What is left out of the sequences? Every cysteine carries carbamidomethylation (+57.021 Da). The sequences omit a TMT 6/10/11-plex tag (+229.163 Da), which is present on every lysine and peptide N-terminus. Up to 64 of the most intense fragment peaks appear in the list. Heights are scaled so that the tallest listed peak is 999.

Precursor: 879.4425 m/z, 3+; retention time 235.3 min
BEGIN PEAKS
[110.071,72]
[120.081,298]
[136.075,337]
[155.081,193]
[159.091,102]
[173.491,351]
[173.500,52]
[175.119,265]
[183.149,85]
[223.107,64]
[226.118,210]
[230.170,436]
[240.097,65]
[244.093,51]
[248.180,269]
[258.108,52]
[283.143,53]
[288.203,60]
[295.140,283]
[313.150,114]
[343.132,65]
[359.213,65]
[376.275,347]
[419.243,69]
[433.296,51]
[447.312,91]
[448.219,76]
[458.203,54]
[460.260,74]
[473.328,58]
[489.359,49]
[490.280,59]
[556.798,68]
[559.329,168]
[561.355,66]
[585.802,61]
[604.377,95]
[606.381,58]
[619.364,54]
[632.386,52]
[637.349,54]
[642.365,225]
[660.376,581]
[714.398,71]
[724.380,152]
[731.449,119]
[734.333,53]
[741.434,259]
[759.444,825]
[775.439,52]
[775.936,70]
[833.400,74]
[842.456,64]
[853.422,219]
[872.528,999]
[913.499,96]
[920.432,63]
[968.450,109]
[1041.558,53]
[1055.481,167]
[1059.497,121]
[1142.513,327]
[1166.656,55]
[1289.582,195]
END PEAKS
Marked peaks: 872.528 b6, 759.444 b5, 660.376 b4, 230.170 whole tag, 136.075 Y immonium, 1142.513 y10, 120.081 F immonium, 175.119 y1, 741.434 b5-H2O, 642.365 b4-H2O, 853.422 y7, 226.118 int PGA, 1289.582 y11, 155.081 int PG, 559.329 b3, 1055.481 y9, 724.380 y6, 731.449 a5, 313.150 int PGAS, 968.450 y8, 460.260 b2, 419.243 y3, 359.213 b1, 288.203 y2, 490.280 y4, 1166.656 b10-H2O, 637.349 y5, 632.386 a4
First choice: ETVTVLPGASYFSSDESFAMIR
P(correct): 0.99
PTMs: only the fixed ones | Molecular formula: C115[13C]4H183N26[15N]O38S | Precursor mass error: +0.5 ppm | Backbone bonds with an ion: 17 of 21 | Precursor neutral mass: 2635.306 Da

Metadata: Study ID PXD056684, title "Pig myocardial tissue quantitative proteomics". This sample is of Sus scrofa domesticus origin. Myocardial proteins were digested with trypsin on 30K filters and labelled with TMT10plex. Peptides were separated on a 50 cm C18 nano-column with a 300 min gradient and analysed on an Orbitrap Fusion by DDA with HCD fragmentation. The sample: strain: Large White; material: myocardial tissue. Protein cleavage by trypsin. Instrument: Orbitrap Fusion, HCD.